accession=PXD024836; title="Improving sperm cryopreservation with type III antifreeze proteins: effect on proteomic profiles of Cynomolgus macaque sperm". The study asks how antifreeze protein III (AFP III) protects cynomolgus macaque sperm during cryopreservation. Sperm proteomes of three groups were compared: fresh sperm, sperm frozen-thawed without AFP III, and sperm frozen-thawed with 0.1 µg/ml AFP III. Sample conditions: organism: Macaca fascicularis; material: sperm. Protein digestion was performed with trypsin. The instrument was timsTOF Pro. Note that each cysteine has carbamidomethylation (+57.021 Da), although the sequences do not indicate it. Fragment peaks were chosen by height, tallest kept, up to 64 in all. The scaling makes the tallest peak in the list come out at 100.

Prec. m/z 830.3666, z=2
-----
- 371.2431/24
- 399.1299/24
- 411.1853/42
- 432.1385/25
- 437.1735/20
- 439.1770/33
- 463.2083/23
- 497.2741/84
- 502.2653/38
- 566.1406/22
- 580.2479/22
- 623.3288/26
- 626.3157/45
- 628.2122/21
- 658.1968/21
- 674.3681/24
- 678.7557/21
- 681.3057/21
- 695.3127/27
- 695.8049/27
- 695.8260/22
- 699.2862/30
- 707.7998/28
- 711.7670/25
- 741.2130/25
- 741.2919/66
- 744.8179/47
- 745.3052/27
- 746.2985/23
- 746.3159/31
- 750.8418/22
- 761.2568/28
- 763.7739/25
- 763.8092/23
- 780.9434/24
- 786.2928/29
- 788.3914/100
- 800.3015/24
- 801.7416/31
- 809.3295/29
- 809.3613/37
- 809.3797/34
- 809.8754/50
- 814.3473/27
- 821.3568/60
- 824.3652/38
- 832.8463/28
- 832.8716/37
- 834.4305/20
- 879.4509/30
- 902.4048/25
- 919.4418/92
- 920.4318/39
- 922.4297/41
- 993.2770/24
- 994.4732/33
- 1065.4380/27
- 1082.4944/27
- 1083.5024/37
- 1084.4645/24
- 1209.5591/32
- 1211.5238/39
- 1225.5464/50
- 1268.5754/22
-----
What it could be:
1. IDYGEYMDK[Carbamyl]NNVR 90%
Measured neutral mass: 1658.719 Da; Order not fixed by the main ion series: I1-Y3, D8-K9, N10-R13
Interpreted peaks: 788.3914 -> y6, 919.4418 -> y7, 741.2919 -> b6, 821.3568 -> precursor-H2O++, 1211.5238 -> y9, 502.2653 -> y4, 707.7998 -> y11-NH3++, 1082.4944 -> y8, 902.4048 -> y7-NH3, 1268.5754 -> y10